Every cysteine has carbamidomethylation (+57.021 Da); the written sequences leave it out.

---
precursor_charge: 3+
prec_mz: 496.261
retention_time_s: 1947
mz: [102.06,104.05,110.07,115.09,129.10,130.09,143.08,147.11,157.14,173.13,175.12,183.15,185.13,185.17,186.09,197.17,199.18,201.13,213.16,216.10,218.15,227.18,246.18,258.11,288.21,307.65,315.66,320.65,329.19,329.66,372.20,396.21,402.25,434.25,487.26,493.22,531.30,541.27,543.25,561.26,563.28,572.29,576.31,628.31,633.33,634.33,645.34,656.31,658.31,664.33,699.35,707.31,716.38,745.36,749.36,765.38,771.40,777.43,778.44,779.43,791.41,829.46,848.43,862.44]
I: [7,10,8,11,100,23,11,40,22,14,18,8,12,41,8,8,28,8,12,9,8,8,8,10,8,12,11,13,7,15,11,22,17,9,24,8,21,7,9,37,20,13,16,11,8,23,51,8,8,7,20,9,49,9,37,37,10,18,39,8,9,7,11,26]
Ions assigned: 175.12: y1, 288.21: y2, 402.25: y3, 531.30: y4, 645.34: y5, 716.38: y6, 829.46: y7, 561.26: b5, 658.31: b6, 329.66: b6^2, 771.40: b7, 628.31: y5-17, 699.35: y6-17, 543.25: b5-18, 320.65: b6-18^2, 102.06: imm E
Putative peptide: SDKETPLANENIR (prob. 99%)
Molecular formula: C61H103N19O24
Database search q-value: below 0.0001
Observed mass: 1485.761 Da
Looks chimeric with: KLDAEGMVK (2+), giving 147.11: y1, 246.18: y2, 434.25: y4, 634.33: y6, 745.36: b7, 749.36: y7, 862.44: y8

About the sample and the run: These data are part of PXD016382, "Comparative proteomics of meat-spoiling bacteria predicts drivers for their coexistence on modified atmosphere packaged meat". Experimental condition: material: bacterial cells; medium: meat simulation medium; time: exponential growth phase. Peptides were produced with trypsin as the protease. Instrument: Q Exactive HF-X; fragmentation: HCD.